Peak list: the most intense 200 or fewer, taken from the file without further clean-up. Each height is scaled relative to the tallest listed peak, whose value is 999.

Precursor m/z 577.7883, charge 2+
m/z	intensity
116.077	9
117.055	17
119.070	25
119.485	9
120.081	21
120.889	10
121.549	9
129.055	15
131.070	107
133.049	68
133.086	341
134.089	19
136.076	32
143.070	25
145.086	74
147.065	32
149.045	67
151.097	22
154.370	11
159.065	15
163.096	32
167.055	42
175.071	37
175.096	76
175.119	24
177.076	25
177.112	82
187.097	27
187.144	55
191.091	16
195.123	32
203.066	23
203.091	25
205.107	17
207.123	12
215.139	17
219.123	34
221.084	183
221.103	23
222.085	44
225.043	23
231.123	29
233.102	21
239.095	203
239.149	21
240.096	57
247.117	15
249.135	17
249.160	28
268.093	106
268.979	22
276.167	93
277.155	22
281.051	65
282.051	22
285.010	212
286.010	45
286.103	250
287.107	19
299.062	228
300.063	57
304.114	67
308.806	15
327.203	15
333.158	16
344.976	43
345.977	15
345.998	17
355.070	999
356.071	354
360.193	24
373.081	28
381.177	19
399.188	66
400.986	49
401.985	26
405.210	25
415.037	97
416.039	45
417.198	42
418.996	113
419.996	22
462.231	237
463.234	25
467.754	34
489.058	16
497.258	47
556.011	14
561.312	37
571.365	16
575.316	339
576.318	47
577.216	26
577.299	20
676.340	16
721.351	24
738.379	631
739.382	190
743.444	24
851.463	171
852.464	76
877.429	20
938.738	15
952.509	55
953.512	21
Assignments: 175.119 = y1, 276.167 = y2, 405.210 = y3, 462.231 = y4, 575.316 = y5, 738.379 = y6, 851.463 = y7, 952.509 = y8, 203.066 = b2, 304.114 = b3, 417.198 = b4, 721.351 = y6-17, 467.754 = y8-18^2, 286.103 = b3-18, 399.188 = b4-18, 175.071 = a2, 136.076 = Imm-Y, 287.107 = b3-18+i, 463.234 = y4+i, 576.318 = y5+i, 739.382 = y6+i, 852.464 = y7+i, 953.512 = y8+i
Top hit: DSTLYLGETR
Probability: 0.99
Mods: none | Precursor error: +0.5 ppm | Bonds covered: 8 of 9 | Observed mass: 1153.562 Da | Order taken from the database: D1-S2

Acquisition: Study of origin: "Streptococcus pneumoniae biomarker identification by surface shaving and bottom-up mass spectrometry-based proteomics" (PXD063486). Organism(s): Streptococcus pneumoniae. The sample: strain: CCUG 17113; material: intact cells (surface-shaved peptides); medium: Columbia agar with 5% horse blood; time: 18 h (stationary phase); extract: trypsin surface shaving; method: Orbitrap Fusion Lumos, DDA. Digestion enzyme: trypsin.